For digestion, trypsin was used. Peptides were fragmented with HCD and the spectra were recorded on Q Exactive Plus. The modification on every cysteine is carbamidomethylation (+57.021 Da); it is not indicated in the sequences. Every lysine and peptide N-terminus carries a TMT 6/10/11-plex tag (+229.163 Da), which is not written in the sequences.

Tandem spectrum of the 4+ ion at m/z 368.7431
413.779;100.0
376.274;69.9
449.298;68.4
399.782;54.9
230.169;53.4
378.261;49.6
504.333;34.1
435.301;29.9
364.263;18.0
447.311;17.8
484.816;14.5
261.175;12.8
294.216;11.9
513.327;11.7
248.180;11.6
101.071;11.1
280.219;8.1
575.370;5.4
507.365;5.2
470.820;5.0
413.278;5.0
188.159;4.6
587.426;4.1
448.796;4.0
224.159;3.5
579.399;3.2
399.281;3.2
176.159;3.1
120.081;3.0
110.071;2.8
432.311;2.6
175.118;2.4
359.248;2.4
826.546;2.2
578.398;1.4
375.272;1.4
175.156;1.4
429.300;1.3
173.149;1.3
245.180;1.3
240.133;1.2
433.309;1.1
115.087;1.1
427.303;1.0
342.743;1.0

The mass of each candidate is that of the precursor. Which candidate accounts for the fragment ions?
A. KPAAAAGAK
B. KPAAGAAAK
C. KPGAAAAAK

It's A: KPAAAAGAK.

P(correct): 99%
Fragment assignments:
ion	m/z
y1	376.274
y2	447.311
y2++	224.159
y3	504.333
y4	575.370
b1	587.426
b1++	294.216
b2++	342.743
b3++	378.261
b4	826.546
b4++	413.779
b5++	449.298
b6++	484.816
b7++	513.327
y1-NH3	359.248
y2-H2O	429.300
internal PAA	240.133
cleaved tag	230.169